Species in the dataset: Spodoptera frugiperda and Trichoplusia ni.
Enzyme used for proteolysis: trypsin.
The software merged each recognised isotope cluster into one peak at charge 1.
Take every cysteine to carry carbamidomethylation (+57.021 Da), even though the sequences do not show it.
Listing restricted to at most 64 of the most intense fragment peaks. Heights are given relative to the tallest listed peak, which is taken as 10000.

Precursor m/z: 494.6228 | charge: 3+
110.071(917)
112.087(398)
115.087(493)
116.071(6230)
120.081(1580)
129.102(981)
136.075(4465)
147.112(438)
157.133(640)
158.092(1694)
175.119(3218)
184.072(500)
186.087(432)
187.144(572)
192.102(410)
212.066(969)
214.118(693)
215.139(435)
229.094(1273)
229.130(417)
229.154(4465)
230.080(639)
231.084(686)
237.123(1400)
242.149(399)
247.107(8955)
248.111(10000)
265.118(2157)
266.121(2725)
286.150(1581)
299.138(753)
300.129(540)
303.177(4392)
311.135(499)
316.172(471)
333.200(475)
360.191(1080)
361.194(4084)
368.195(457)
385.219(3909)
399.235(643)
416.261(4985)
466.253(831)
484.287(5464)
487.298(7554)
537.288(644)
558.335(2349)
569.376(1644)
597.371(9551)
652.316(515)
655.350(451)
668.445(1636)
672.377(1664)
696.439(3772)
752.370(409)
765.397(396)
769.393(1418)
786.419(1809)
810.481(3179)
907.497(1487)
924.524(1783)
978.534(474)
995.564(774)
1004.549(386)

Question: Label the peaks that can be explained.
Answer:
m/z 112.087: imm(R-NH3)
m/z 158.092: y1-NH3
m/z 175.119: y1
m/z 186.087: NA internal
m/z 214.118: VN internal
m/z 229.094: NN internal
m/z 229.130: y2-NH3
m/z 242.149: AIG internal
m/z 286.150: y3-NH3
m/z 300.129: NNA internal
m/z 303.177: y3
m/z 368.195: b3-NH3
m/z 385.219: b3
m/z 399.235: y4-NH3
m/z 416.261: y4
m/z 484.287: b4
m/z 487.298: y5
m/z 558.335: y6
m/z 569.376: a5
m/z 597.371: b5
m/z 655.350: y7-NH3
m/z 668.445: a6
m/z 672.377: y7
m/z 696.439: b6
m/z 769.393: y8-NH3
m/z 786.419: y8
m/z 810.481: b7
m/z 907.497: b8-NH3
m/z 924.524: b8
m/z 978.534: b9-NH3
m/z 995.564: b9

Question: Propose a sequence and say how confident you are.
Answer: RLDVLVNNAAIGAR (99%)

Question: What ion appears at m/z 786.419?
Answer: Peak m/z 786.419 -> y8: the last 8 residues (NNAAIGAR), charge 1+.

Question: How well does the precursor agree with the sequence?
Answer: The m/z should be 494.6231 in theory, so the error is -0.6 ppm.

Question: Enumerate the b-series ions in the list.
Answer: b3, b4, b5, b6, b7, b8 and b9.